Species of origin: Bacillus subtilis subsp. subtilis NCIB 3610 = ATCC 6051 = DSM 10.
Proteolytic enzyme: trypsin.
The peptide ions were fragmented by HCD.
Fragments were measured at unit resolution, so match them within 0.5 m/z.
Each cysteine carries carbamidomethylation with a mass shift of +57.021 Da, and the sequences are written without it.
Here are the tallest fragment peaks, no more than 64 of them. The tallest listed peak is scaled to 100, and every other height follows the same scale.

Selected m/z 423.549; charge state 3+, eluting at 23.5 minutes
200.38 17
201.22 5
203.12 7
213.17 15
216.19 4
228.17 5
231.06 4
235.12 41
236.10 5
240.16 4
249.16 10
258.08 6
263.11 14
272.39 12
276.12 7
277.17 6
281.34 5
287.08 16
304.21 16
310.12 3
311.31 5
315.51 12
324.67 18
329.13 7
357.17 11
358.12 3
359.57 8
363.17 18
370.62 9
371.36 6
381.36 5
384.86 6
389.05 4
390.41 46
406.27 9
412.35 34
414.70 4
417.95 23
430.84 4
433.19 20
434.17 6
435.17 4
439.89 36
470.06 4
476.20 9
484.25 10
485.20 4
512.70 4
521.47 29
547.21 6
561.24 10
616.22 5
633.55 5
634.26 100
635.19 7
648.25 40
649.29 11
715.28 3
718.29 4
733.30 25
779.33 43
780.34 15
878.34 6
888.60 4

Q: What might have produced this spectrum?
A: NIYVMSKEER
Probability correct: 99%
Runners-up: n/a

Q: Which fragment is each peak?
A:
ion	m/z
b2	228.17
y2-NH3	287.08
y2	304.21
b5²⁺	311.31
y5²⁺	324.67
a3	363.17
y6²⁺	390.41
y3	433.19
y3 iso1	434.17
y7²⁺	439.89
y8²⁺	521.47
y4	561.24
y5	648.25
y5 iso1	649.29
y6	779.33
y6 iso1	780.34
y7	878.34

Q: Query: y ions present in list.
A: y2, y3, y4, y5, y6, y7 and y8.

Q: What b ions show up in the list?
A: b2 and b5.